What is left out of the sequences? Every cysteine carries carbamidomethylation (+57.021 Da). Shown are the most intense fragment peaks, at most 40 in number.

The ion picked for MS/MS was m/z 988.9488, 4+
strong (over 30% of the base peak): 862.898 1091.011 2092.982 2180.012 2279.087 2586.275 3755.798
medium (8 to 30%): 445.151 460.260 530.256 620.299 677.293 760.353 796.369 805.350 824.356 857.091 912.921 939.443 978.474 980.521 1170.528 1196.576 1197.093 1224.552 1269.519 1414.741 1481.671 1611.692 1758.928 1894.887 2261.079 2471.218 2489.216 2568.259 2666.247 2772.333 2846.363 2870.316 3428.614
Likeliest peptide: SKNAEM(+15.99)FPS(+79.97)PT(+79.97)PPLVSPTAVIEEENDDSVREFSR selected as M+1
Confidence: very likely
Modified residues: oxidation on M6, phosphorylation on S9 and phosphorylation on T11 | Elemental formula: C163H257N43O65P2S | Calculated mass: 3950.7323 Da | Bond coverage: 13 of 33 | Source protein: Protein SRL3 (SRL3, P36167) | Residues: 90-123 | Species: Saccharomyces cerevisiae | Residues whose order the peaks leave open: S1-E5, P8-T11, P17-T18, A19-V20, N25-R34
Annotation: y23 at 2586.275; y19 at 2180.012; y18 at 2092.982; y20 at 2279.087; y14(2+) at 862.898; y22 at 2489.216; b7 at 824.356; y23-H2O at 2568.259; y8-NH3 at 978.474; y16 at 1894.887; b6 at 677.293; b5 at 530.256; y20-H2O at 2261.079; y20(3+) at 760.353; y13 at 1611.692; y16-NH3(2+) at 939.443; y21(2+) at 1196.576; a7 at 796.369; y10 at 1224.552; y22-H2O at 2471.218; y25-H2O at 2846.363

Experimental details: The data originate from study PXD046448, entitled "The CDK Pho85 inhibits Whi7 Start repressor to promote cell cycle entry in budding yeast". The sample material stems from Saccharomyces cerevisiae. Proteolytic enzyme: trypsin.